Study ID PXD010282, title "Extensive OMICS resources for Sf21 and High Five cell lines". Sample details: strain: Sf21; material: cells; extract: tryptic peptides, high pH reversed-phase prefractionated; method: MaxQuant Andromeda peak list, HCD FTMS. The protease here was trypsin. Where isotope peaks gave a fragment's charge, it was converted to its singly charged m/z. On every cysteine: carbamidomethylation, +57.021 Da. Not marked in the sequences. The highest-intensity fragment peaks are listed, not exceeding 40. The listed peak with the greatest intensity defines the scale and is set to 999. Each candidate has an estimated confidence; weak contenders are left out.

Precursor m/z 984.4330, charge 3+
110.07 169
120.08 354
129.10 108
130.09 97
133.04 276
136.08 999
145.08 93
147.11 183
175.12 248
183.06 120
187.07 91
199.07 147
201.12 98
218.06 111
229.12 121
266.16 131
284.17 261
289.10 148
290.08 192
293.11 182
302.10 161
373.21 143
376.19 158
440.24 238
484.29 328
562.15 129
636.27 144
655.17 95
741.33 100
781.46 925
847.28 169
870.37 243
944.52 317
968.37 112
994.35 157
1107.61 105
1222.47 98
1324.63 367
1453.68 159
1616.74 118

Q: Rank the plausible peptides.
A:
1. N(+0.98)GECQGEAFLDIYEGCYYPTVSLHK - good

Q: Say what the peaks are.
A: 110.07 is imm H | 120.08 is imm F | 129.10 is y1-H2O | 130.09 is y1-NH3 | 133.04 is imm C(cam) | 136.08 is imm Y | 147.11 is y1 | 187.07 is int. GE | 201.12 is int. TV | 218.06 is int. GC | 229.12 is int. LD | 266.16 is y2-H2O | 284.17 is y2 | 289.10 is int. CQ | 290.08 is int. EC | 293.11 is int. YE | 302.10 is b3 | 376.19 is int. FLD | 484.29 is y4 | 781.46 is y7 | 847.28 is b8 | 944.52 is y8 | 994.35 is b9 | 1222.47 is b11 | 1324.63 is y11 | 1453.68 is y12 | 1616.74 is y13